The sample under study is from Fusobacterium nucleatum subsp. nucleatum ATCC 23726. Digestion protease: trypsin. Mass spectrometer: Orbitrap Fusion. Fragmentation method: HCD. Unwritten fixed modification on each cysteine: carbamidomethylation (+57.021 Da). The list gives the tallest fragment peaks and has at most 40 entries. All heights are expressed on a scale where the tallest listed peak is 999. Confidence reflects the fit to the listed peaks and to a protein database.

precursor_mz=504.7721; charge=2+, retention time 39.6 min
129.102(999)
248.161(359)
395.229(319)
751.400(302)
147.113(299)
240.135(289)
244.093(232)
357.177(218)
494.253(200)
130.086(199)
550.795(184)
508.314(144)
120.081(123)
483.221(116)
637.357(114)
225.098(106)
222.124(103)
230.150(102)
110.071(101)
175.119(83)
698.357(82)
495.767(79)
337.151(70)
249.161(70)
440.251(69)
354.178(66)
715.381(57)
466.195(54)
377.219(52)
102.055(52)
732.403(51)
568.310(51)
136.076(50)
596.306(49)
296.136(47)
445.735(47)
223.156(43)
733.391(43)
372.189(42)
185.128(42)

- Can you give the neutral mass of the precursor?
  From (m/z − 1.00728) × 2 we get 1007.530 Da.

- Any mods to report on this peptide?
  No, none to report.

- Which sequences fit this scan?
  #1 EKNEIFTK | almost certain

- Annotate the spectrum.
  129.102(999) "y1-H2O"
248.161(359) "y2"
395.229(319) "y3"
751.400(302) "y6"
147.113(299) "y1"
240.135(289) "b2-H2O"
244.093(232) "int. NE"
357.177(218) "int. NEI"
494.253(200) "n/a"
130.086(199) "y1-NH3"
550.795(184) "n/a"
508.314(144) "y4"
120.081(123) "immonium F"
483.221(116) "b4-H2O"
637.357(114) "y5"
225.098(106) "n/a"
222.124(103) "n/a"
230.150(102) "a2"
110.071(101) "n/a"
175.119(83) "n/a"
698.357(82) "n/a"
495.767(79) "precursor-H2O++"
337.151(70) "n/a"
249.161(70) "n/a"
440.251(69) "y7++"
354.178(66) "b3-H2O"
715.381(57) "n/a"
466.195(54) "n/a"
377.219(52) "y3-H2O"
102.055(52) "a1"
732.403(51) "n/a"
568.310(51) "n/a"
136.076(50) "n/a"
596.306(49) "b5-H2O"
296.136(47) "n/a"
445.735(47) "n/a"
223.156(43) "n/a"
733.391(43) "y6-H2O"
372.189(42) "b3"
185.128(42) "n/a"

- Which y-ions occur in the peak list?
  y1, y2, y3, y4, y5, y6 and y7.